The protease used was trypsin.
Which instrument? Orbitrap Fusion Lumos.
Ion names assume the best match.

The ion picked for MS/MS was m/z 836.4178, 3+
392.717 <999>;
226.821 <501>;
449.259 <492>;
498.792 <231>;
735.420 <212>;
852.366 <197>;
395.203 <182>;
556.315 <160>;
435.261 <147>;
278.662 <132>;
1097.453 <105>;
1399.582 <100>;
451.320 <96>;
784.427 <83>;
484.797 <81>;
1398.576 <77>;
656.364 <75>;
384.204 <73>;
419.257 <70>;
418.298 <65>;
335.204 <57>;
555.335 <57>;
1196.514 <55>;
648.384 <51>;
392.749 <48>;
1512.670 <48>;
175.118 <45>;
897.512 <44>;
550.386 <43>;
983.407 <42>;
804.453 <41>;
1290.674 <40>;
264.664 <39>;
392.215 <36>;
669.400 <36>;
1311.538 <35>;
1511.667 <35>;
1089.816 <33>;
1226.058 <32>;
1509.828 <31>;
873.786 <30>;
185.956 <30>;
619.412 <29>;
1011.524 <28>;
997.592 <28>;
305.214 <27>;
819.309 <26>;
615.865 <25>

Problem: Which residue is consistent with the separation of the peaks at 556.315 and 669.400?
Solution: The step is 113.085; leucine or isoleucine (L/I) has residue mass 113.084 and matches it.

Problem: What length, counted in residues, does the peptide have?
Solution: It contains 19 residues.

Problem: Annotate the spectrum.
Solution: y1 +R 175.12, y3 +GY 395.20, y7 852.37, y8 +M 983.41, y9 +N 1097.45, y10 +V 1196.51, y11 +D 1311.54, y12 +S 1398.58, y13 +L 1511.67, b1 +(+304.21)-N 419.26, b2 +H 556.32, b2 2+ 278.66, b3 +I 669.40, b3 2+ 335.20, b4 +D 784.43, b4 2+ 392.72, b5 +I 897.51, b5 2+ 449.26, b6 2+ +V 498.79, b7 2+ +L 555.34, b9 2+ +SD 656.36, b4-NH3 2+ 384.20, tag ion 305.21, y12 iso1 1399.58, y13 iso1 1512.67

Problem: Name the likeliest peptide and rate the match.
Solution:
* (+304.21)-NHIDIVLSDVNMPNMDGYR: high

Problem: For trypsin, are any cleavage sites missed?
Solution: It has none.

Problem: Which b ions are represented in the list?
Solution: b1, b2, b3, b4, b5, b6, b7 and b9.

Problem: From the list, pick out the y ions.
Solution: y1, y3, y7, y8, y9, y10, y11, y12 and y13.